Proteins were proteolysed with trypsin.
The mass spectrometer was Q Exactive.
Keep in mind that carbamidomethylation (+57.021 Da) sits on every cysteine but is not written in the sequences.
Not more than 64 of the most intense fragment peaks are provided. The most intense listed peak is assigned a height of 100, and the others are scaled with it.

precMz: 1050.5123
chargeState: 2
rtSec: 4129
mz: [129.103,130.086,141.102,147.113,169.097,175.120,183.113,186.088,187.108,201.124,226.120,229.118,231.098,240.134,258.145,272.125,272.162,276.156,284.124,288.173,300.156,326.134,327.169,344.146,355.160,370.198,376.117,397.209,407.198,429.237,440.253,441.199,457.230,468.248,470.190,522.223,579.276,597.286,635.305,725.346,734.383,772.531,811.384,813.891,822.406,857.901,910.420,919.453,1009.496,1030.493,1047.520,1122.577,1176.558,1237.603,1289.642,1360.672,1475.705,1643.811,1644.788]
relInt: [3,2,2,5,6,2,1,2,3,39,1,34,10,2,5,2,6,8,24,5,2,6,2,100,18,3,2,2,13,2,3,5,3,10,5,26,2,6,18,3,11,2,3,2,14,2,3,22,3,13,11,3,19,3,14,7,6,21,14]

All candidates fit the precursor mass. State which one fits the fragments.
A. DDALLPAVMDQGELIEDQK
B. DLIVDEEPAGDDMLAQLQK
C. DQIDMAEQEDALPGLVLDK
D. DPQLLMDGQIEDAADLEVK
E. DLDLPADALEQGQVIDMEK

The answer is DLDLPADALEQGQVIDMEK, option E.

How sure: 0.99
Peak identities: 129.103 is y1-18, 130.086 is y1-17, 141.102 is internal PA-28, 147.113 is y1, 169.097 is internal PA, 186.088 is internal QG, 201.124 is a2, 229.118 is b2, 258.145 is y2-18, 276.156 is y2, 284.124 is internal PAD, 300.156 is internal DAL, 326.134 is b3-18, 344.146 is b3, 355.160 is internal PADA, 376.117 is internal DME, 397.209 is internal DLPA, 407.198 is y3, 429.237 is a4, 457.230 is b4, 468.248 is internal PADAL, 522.223 is y4, 597.286 is internal PADALE, 635.305 is y5, 734.383 is y6, 811.384 is b8, 813.891 is y15-17^2, 822.406 is y15^2, 919.453 is y8, 1030.493 is y9-17, 1047.520 is y9, 1176.558 is y10, 1289.642 is y11, 1360.672 is y12, 1475.705 is y13